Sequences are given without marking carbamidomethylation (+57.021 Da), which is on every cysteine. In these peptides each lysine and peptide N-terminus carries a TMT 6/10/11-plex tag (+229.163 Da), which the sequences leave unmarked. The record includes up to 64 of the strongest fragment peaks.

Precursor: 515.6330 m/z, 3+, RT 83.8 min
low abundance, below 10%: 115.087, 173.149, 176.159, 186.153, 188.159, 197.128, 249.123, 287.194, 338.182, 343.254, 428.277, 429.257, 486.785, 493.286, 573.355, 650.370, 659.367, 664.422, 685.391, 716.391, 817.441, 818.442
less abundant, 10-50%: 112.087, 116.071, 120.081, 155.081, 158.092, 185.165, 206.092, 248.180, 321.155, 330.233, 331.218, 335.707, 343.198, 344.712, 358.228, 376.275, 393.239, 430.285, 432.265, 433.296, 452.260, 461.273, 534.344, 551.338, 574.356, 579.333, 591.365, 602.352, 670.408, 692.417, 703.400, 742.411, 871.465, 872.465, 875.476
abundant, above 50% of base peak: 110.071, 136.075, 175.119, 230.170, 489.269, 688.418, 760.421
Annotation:
376.28	y1 +K
433.30	y2 +G
534.34	y3 +T
591.37	y4 +G
688.42	y5 +P
344.71	y5^2
393.24	y6^2 +P
287.19	b1 +G
358.23	b2 +A
489.27	b3 +M
602.35	b4 +L
703.40	b5 +T
760.42	b6 +G
573.36	y4-H2O
670.41	y5-H2O
335.71	y5-H2O^2
685.39	b5-H2O
742.41	b6-H2O
330.23	a2
461.27	a3
574.36	a4
155.08	int GP
230.17	whole tag
Possible peptides: {"GAMLTGPPGTGK": "high, 99%"}
Modified residues: only the fixed ones | Intensity explained: 48% | Bond coverage: 11 of 11 | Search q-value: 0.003 | Source protein: Mitochondrial inner membrane m-AAA protease component AFG3L1 (Afg3l1, Q920A7)

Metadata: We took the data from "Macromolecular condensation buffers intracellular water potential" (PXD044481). The sample was taken from Mus musculus. Primary mouse lung fibroblasts were adapted for two weeks to different temperatures and medium osmolarities to study proteome and phosphoproteome adaptation to changes in water potential. Ten samples (five conditions in duplicate) were TMT-labelled, pooled and fractionated. Sample details: material: primary lung fibroblasts; tmt channels: control, hypoosmotic, hyperosmotic, low temperature, high temperature (duplicates) mixed in one run. enzyme=trypsin. Spectra from Q Exactive, fragmentation method HCD.